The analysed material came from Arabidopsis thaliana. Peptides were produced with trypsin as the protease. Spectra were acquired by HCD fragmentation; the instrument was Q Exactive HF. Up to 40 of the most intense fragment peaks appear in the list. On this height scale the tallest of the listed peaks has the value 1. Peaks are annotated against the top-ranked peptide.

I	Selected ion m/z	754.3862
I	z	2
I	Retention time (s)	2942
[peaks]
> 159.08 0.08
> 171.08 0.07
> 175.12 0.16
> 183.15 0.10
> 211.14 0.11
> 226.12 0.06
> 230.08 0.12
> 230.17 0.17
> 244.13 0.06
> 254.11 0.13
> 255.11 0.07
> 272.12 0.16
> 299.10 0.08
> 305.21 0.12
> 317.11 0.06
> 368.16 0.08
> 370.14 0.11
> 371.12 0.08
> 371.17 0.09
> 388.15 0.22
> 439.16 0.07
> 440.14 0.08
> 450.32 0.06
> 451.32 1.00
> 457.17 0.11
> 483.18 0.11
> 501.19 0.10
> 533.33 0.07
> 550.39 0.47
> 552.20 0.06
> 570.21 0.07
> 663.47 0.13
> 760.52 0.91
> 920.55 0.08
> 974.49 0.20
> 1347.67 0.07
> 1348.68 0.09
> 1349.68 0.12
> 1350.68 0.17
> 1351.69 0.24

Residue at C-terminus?
Lysine (K).

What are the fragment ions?
451.32	y(1)
550.39	y(2)
663.47	y(3)
760.52	y(4)
920.55	y(5)
171.08	b(2)
272.12	b(3)
501.19	b(5)
254.11	b(3)-H2O
368.16	b(4)-H2O
483.18	b(5)-H2O
570.21	b(6)-H2O
244.13	a(3)
159.08	int GT
183.15	int PL-CO
211.14	int PL
230.08	int ND
299.10	int NDS-H2O
317.11	int NDS
371.17	int C(cam)PL
388.15	int GTND
305.21	whole tag

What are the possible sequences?
(ac)-AGTNDSC(cam)PLVK(tmtpro)
Confidence: 90%